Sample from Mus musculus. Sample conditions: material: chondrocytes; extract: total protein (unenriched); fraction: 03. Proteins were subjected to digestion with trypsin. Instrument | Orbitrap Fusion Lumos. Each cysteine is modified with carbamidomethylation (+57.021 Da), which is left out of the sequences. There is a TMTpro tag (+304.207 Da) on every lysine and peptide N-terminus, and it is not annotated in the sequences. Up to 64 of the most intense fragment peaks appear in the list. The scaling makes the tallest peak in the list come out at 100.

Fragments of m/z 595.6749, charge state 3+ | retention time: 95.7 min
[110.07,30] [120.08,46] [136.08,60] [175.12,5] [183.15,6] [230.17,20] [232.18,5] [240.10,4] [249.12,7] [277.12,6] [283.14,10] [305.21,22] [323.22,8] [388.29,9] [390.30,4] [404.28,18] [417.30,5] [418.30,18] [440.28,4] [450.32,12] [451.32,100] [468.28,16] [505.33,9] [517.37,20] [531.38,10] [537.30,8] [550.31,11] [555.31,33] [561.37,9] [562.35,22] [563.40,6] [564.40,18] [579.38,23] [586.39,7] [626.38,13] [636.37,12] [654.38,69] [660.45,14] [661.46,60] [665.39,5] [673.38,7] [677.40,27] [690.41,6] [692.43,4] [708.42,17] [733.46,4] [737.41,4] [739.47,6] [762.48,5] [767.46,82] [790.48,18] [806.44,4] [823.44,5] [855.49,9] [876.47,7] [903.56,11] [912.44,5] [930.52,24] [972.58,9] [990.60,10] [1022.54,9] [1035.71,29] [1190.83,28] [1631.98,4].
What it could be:
* YSVLYFEQK, confident
Modified residues: only the fixed ones | Chemical formula: C73[13C]14H131N13[15N]4O22 | Monoisotopic mass: 1784.0006 Da | Mass error: +1.3 ppm | Explained intensity: 54% | Backbone bonds with an ion: 8 of 8 | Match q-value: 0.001 | Measured neutral mass: 1784.003 Da | Residues the ladder does not order: none
Peaks accounted for: y_1 451.32, y_2 579.38, y_3 708.42, y_4 855.49, b_1 468.28, b_2 555.31, b_3 654.38, b_4 767.46, b_5 930.52, y_2-H2O 561.37, y_2-NH3 562.35, y_3-H2O 690.41, b_2-H2O 537.30, b_3-H2O 636.37, a_1 440.28, a_3 626.38, a_4 739.47, internal FE-CO 249.12, internal FE 277.12, imm. F 120.08, imm. Y 136.08, whole tag 305.21